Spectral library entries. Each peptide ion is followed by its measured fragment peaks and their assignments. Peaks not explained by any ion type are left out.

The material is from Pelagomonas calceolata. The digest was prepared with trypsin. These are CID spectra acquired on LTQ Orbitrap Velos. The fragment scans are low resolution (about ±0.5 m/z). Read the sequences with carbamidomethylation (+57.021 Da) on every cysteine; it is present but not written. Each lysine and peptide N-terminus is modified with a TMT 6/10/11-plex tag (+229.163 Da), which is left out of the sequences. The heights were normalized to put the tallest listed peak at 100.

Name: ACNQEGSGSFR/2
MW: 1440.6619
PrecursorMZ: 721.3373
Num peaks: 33
273.3 10 a1
301.2 34 b1
433.3 10 a2
461.3 21 b2
466.4 8 y4
575.3 33 b3
576.3 16 b3+i
592.3 15 y6-H2O
593.3 20 y6-NH3
594.4 10 y6-NH3+i
610.3 100 y6
611.3 21 y6+i
739.4 15 y7
804.5 19 a5
832.4 88 b5
833.6 35 b5+i
850.4 10 y8-NH3
867.4 19 y8
889.6 18 b6
964.4 8 y9-NH3
976.6 18 b7
977.7 8 b7+i
981.6 17 y9
1092.5 8 a9
1102.5 11 b9-H2O
1120.6 21 b9
1121.6 14 b9+i
1124.5 8 y10-NH3
1141.6 39 y10
1142.6 24 y10+i
1249.7 11 b10-H2O
1267.6 23 b10
1268.8 22 b10+i
ID confidence: near certain

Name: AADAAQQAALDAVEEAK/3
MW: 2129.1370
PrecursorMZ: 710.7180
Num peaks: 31
301.2 8 b1
376.2 77 y1
377.2 9 y1+i
443.3 8 b7(2+)
447.3 54 y2
448.3 10 y2+i
478.8 54 b8(2+)
514.2 92 b9(2+)
558.3 12 b4
570.8 67 b10(2+)
576.3 42 y3
619.4 13 b11-H2O(2+)
628.4 39 b11(2+)
655.1 13 b12-H2O(2+)
663.9 70 b12(2+)
687.4 10 y11(2+) or y4-H2O
713.5 42 b13(2+)
757.4 11 b6
778.0 29 b14(2+) or y13-H2O(2+)
804.5 16 y5
842.6 61 b15(2+)
875.5 7 y6
878.1 100 b16(2+)
885.5 7 b7
956.6 9 b8
990.5 8 y7
1027.6 17 b9
1028.6 7 b9+i
1140.7 10 b10
1326.7 6 b12
1425.8 7 b13
ID confidence: near certain

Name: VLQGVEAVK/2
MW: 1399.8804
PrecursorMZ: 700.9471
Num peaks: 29
301.3 49 a1
329.3 85 b1
376.4 81 y1
416.3 21 y6(2+)
442.4 71 b2
475.4 39 y2
546.5 73 y3
547.4 17 y3+i
570.5 79 b3
571.5 27 b3+i
627.5 51 b4
628.5 15 b4+i
675.6 56 y4
726.6 33 b5
774.6 24 y5
831.6 94 y6
832.6 36 y6+i
855.6 60 b6
856.7 18 b6+i
926.7 42 b7
927.6 21 b7+i
941.7 16 y7-H2O
942.7 29 y7-NH3
959.7 31 y7
960.7 15 y7+i
1025.7 39 b8
1026.8 25 b8+i
1072.7 100 y8
1073.8 53 y8+i
ID confidence: near certain